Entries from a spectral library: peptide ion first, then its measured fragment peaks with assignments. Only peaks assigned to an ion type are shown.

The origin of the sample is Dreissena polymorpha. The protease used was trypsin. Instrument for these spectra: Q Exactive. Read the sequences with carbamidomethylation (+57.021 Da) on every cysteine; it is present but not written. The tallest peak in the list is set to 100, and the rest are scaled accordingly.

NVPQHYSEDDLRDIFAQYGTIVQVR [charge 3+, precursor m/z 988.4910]
214.118	16	b_2
215.140	7	TI internal
226.118	34	PQ internal
228.134	29	VQ internal
273.135	8	HY-28 internal
301.127	12	HY internal
363.177	21	PQH internal
526.238	14	PQHY internal
715.445	7	y_6
772.470	25	y_7
881.480	6	y_15-17^2
889.999	100	y_15^2
935.533	22	y_8
947.512	25	y_16^2
1005.023	9	y_17^2
1063.588	14	y_9
1069.562	11	y_18^2
1104.558	10	y_19-17^2
1113.068	54	y_19^2
1134.634	18	y_10
1186.085	7	y_20-17^2
1194.599	76	y_20^2
1254.605	6	y_21-17^2
1263.127	56	y_21^2
1281.685	16	y_11
1318.629	8	y_22-17^2
1367.175	7	y_23-17^2
1375.679	57	y_23^2
1394.790	11	y_12
1509.797	8	y_13
Estimated probability: 99%

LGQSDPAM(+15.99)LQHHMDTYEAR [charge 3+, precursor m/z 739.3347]
158.092	13	y_1-17
171.112	52	b_2
175.119	71	y_1
246.156	50	y_2
299.172	13	b_3
639.305	42	y_5
700.818	10	y_11^2
754.333	12	y_6
826.386	100	y_14-64^2
849.374	11	y_14-18^2
858.383	71	y_14^2
885.374	52	y_7
1022.434	61	y_8
1159.495	59	y_9
1194.544	37	b_11
1287.549	29	y_10
Estimated probability: 99%

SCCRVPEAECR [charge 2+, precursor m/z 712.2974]
112.087	9	imm. R-17
133.043	23	imm. C(cam)
175.119	37	y_1
248.067	8	b_2
318.122	12	y_2-17
335.149	85	y_2
535.226	30	y_4
547.170	13	b_4-17
564.200	26	b_4
635.268	12	a_5
646.241	8	b_5-17
663.264	12	b_5
703.781	7	precursor-17^2
761.324	100	y_6
860.386	28	y_7
889.362	25	b_7
1061.450	25	a_9
1089.444	53	b_9
1159.504	7	y_9-17
Estimated probability: 99%